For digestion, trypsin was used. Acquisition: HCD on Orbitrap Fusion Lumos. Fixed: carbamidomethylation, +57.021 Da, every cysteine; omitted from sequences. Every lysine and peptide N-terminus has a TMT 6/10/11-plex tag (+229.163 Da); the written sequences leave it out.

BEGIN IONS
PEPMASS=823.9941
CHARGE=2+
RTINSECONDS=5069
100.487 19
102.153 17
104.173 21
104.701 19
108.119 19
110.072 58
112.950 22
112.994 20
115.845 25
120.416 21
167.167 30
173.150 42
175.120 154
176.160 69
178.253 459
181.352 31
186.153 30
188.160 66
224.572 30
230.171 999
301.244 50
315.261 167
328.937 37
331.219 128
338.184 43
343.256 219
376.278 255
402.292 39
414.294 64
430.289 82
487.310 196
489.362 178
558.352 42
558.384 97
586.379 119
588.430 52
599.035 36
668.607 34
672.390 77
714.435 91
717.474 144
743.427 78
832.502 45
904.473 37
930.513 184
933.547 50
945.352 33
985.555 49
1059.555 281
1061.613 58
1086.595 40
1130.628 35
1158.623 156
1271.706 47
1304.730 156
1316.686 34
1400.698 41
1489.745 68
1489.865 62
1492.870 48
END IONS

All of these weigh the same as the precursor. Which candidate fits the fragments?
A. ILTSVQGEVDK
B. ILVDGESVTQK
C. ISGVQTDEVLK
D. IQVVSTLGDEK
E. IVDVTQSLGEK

The answer is C, ISGVQTDEVLK.

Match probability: 0.99
Peak labels: 230.17 = tag ion | 1059.56 = b8 | 376.28 = y1 | 343.26 = b1 | 487.31 = b3 | 930.51 = b7 | 489.36 = y2 | 315.26 = a1 | 1304.73 = y10 | 1158.62 = b9 | 717.47 = y4 | 586.38 = b4 | 558.38 = a4 | 714.44 = b5 | 430.29 = b2 | 1061.61 = y7 | 588.43 = y3 | 933.55 = y6 | 1271.71 = b10 | 832.50 = y5 | 402.29 = a2 | 1130.63 = a9